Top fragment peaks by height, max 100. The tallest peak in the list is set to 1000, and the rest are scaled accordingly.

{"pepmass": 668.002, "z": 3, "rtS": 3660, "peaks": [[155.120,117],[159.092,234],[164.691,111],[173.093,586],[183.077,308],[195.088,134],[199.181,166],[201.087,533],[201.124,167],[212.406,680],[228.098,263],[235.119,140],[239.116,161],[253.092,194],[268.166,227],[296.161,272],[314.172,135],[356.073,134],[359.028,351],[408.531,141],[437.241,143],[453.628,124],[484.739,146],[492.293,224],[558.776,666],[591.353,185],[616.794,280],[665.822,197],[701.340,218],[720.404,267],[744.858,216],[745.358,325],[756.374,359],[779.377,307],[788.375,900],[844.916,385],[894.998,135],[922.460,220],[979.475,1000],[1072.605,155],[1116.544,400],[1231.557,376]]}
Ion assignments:
ion	m/z
y8	979.475
y14++	788.375
y9++	558.776
a2	173.093
b2	201.087
y9	1116.544
y15++	844.916
y10	1231.557
y13++ 13C	745.358
b2-H2O	183.077
y14-H2O++	779.377
b3-H2O	296.161
y5	720.404
y3	492.293
y7	922.460
y12++	701.340
y13++	744.858
y11++	665.822
internal DH	253.092
y4	591.353
internal LS	201.124
b3	314.172
internal HG	195.088
Peptide: EALLSSAVDHGSDEVK(ac)FR
Confidence: almost certain, 99%
Modified residues: acetylation on K16 | Elemental formula: C86H136N24O31 | Explained intensity: 67% | From protein: T-complex protein 1 subunit beta (CCT2, P78371) | Residues: 139-156 | Taxon: Homo sapiens | Observed mass: 2000.984 Da

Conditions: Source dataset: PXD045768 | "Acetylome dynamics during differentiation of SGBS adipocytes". The sample comes from Homo sapiens. Sample details: strain: SGBS; material: differentiating adipocytes (cells); treatment: adipogenic differentiation; extract: acetyl-lysine immunoaffinity enriched peptides. Proteins were subjected to digestion with trypsin. Instrument of acquisition: Q Exactive HF.